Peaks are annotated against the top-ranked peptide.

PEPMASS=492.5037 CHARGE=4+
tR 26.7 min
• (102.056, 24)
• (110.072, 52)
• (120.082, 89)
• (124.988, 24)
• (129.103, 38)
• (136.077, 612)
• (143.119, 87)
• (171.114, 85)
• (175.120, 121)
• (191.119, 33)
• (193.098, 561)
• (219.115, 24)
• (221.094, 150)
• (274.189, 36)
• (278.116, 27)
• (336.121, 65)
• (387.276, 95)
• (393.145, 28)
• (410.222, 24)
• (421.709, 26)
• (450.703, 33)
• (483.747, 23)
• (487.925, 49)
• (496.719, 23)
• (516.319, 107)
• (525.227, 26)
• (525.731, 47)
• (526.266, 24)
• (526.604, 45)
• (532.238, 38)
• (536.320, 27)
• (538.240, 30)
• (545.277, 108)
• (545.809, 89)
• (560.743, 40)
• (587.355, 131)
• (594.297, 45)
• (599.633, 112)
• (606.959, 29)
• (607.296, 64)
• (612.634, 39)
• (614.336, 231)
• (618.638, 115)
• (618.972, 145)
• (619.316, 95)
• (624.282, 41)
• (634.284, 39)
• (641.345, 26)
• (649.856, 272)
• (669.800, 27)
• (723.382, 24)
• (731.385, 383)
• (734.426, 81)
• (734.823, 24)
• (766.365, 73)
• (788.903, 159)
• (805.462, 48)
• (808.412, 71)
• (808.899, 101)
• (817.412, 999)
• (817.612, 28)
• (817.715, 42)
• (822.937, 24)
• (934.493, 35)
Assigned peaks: y1 +R (175.120), y2 +V (274.189), y3 +L (387.276), y4 +E (516.319), y5 +A (587.355), y6 +F (734.426), y7 +A (805.462), y9 2+ +RE (545.809), y10 2+ +H (614.336), y11 2+ +A (649.856), y12 2+ +Y (731.385), y12 3+ (487.925), y13 2+ +D (788.903), y13 3+ (526.266), y14 2+ +G (817.412), y14 3+ (545.277), y15 3+ +Y (599.633), y16 3+ +G (618.638), b2 +LG (171.114), y11-NH3 2+ (641.345), y14-H2O 2+ (808.412), y14-NH3 2+ (808.899), a2 (143.119), internal-AF-CO (191.119), internal-GY-CO (193.098), internal-AF (219.115), internal-GY (221.094), internal-GYG (278.116), internal-YGD (336.121), internal-GYGD (393.145), immonium E (102.056), immonium H (110.072), immonium F (120.082), immonium Y (136.077), y16 3+ isotope (618.972)
Peptide candidates:
  LGYGDYAHREAFAELVR (99%)
Modifications: none
Molecular formula: C89H131N25O26
Calculated monoisotopic mass: 1965.9697 Da
Error: +8.1 ppm
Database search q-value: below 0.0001
Protein match: Chaperone protein HtpG (htpG, A0A4P6HHB8)
Location: 375-391

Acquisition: Sample details: material: cells; genotype: wild type; treatment: electron donor: ethanol; dose: 20 mM; medium: sulfate basal medium with cobalt and vitamin B12; time: mid-exponential phase. The enzyme used for digestion was trypsin. Acquisition details: instrument Orbitrap Exploris 480, fragmentation HCD.